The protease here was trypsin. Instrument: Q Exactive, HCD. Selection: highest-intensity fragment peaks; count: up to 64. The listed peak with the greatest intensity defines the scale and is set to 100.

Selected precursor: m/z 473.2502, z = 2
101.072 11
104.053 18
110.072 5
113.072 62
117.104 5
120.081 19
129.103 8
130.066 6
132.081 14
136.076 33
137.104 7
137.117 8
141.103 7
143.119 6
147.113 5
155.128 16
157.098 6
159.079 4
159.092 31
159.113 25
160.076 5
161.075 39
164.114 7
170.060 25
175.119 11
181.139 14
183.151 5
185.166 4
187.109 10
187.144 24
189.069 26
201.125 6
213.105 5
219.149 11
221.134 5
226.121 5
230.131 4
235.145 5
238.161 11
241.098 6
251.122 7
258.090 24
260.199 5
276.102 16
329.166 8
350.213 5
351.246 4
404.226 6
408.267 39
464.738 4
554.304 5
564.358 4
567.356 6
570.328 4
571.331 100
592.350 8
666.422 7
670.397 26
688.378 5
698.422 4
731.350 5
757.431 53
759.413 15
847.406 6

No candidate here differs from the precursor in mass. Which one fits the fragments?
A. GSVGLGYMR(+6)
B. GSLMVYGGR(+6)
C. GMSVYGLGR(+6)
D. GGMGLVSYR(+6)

The answer is C. Match counts for b and y ions: 1 for A, 2 for B, 9 for C and 1 for D.

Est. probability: 99%
Annotation:
- imm(M), 104.053
- imm(Y), 136.076
- int. SV-CO, 159.113
- a2+, 161.075
- y1-NH3+, 164.114
- y1+, 181.139
- int. SV, 187.109
- b2+, 189.069
- y2-NH3+, 221.134
- y2+, 238.161
- b3-H2O+, 258.090
- b3+, 276.102
- y3+, 351.246
- y4+, 408.267
- precursor-NH3++, 464.738
- y5-NH3+, 554.304
- y5+, 571.331
- y6+, 670.397
- y7+, 757.431